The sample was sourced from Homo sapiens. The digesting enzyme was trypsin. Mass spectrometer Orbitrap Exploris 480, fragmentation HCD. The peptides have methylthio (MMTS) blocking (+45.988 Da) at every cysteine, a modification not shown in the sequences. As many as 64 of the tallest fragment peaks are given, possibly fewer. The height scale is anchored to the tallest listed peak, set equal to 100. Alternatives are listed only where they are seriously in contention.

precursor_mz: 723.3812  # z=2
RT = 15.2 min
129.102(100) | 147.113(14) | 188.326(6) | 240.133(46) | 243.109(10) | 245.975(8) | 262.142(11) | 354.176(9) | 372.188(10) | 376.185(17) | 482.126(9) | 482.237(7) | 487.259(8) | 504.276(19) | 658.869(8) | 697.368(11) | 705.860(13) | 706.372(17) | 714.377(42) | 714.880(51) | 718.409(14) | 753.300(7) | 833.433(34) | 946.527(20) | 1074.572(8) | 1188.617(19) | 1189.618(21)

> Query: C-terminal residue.
Lysine [K].

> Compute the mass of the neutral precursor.
Take the m/z, subtract 1.00728, multiply what remains by 2, and you get 1444.748 Da.

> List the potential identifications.
EKNQIDTIKNDK
Confidence: 99%
Other candidates: none close

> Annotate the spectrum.
129.10 [y1-H2O], 714.88 [prec-NH3++], 240.13 [b2-H2O], 714.38 [prec-H2O++], 833.43 [y7], 1189.62 [y10 M+1], 946.53 [y8], 504.28 [y4], 1188.62 [y10], 376.19 [y3], 147.11 [y1], 718.41 [y6], 262.14 [y2], 372.19 [b3], 243.11 [int(NQ)], 354.18 [b3-H2O], 487.26 [y4-NH3], 1074.57 [y9], 658.87 [y11++], 482.24 [b4-H2O]

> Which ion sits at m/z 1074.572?
m/z 1074.572 is y9: the last 9 residues (QIDTIKNDK), charge 1+.